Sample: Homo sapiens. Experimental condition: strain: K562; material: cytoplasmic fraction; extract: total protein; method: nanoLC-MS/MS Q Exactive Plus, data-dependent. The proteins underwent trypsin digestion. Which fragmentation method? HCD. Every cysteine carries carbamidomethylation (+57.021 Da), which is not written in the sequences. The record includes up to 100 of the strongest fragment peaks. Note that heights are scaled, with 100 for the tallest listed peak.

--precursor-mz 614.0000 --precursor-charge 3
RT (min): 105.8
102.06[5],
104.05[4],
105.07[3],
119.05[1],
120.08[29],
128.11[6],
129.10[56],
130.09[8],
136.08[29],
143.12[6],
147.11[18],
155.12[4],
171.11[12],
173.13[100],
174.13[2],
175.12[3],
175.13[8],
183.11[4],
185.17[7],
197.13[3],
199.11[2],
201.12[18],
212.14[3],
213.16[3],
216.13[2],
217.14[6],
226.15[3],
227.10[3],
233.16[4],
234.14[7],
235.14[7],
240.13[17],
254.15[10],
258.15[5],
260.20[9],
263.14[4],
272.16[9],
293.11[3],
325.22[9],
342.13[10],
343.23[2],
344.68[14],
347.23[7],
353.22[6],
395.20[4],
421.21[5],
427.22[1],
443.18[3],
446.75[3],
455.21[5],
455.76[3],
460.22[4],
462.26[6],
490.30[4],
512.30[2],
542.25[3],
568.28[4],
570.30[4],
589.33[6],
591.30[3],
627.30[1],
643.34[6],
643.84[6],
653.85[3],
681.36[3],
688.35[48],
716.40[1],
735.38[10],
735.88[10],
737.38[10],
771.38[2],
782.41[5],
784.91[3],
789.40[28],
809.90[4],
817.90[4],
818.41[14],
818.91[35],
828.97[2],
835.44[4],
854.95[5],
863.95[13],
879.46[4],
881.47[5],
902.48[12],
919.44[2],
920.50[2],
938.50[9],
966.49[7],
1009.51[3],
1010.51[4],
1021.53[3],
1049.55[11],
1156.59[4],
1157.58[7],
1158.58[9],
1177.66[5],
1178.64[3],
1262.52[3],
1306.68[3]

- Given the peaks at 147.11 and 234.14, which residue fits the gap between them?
  Peak-to-peak difference 87.03; matches serine (S), residue mass 87.03.

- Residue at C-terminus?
  Lysine, K.

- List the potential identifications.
  LGTVYEKFITPEDLSK 90%

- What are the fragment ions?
  147.11 y1 | 234.14 y2 | 347.23 y3 | 462.26 y4 | 591.30 y5 | 688.35 y6 | 344.68 y6^2 | 789.40 y7 | 395.20 y7^2 | 902.48 y8 | 1049.55 y9 | 1177.66 y10 | 589.33 y10^2 | 1306.68 y11 | 653.85 y11^2 | 735.38 y12^2 | 784.91 y13^2 | 835.44 y14^2 | 863.95 y15^2 | 171.11 b2 | 272.16 b3 | 938.50 b8 | 129.10 y1-18 | 130.09 y1-17 | 216.13 y2-18 | 771.38 y7-18 | 854.95 y15-18^2 | 254.15 b3-18 | 353.22 b4-18 | 681.36 b12-17^2 | 143.12 a2 | 920.50 precursor^2 | 240.13 GTV-18 internal | 258.15 GTV internal | 342.13 PED internal | 421.21 YEK internal | 443.18 TPED internal | 455.21 PEDL internal | 490.30 KFIT internal | 542.25 PEDLS internal | 568.28 YEKF internal | 102.06 immonium E | 120.08 immonium F | 136.08 immonium Y | 735.88 y12^2 isotope